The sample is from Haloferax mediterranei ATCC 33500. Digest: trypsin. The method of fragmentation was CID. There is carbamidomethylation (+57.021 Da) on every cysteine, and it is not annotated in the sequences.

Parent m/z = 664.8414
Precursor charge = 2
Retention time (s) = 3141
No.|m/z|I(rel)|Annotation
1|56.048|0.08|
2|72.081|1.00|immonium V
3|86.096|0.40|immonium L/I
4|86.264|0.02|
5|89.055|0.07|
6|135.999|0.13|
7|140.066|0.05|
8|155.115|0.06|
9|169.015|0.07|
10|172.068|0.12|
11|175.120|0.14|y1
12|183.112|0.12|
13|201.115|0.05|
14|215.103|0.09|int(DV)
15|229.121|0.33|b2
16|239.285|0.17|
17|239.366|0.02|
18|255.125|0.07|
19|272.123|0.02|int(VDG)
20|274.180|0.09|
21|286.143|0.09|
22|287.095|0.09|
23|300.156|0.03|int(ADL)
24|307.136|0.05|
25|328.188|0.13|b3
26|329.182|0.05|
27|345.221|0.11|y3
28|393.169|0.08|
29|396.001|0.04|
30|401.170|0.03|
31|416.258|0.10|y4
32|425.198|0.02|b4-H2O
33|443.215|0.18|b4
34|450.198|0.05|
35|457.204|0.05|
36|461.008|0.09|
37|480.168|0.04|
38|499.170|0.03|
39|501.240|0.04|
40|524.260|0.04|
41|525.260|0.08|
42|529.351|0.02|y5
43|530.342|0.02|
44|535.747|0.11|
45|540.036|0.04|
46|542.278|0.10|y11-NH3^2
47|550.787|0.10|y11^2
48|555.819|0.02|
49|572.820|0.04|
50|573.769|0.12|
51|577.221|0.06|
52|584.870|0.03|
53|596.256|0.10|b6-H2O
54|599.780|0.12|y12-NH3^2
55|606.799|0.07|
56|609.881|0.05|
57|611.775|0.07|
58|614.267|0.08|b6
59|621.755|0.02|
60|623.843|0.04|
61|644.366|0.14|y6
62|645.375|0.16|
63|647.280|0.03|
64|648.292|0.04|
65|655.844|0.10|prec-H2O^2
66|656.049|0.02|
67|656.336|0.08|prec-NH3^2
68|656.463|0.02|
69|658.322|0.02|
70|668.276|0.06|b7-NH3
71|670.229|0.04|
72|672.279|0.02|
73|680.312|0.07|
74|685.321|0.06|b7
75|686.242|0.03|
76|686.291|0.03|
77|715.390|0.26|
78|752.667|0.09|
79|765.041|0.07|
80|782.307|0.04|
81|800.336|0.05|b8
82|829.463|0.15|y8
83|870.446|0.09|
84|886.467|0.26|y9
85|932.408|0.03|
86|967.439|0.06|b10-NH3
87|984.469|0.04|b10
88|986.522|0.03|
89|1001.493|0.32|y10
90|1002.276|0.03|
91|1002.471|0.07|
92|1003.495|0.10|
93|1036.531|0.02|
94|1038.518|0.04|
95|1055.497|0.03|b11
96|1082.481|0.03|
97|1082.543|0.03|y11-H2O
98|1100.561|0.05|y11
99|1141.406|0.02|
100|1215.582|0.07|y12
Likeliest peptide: LDVDGNADLAAVR
How sure: 99%
Chemical formula: C55H93N17O21
Calculated mass: 1327.6732 Da
Mass error: -3.7 ppm
Matched intensity: 53%
Cleavages seen: 12 of 12
Taxon: Haloferax mediterranei
Order not shown by the fragments: none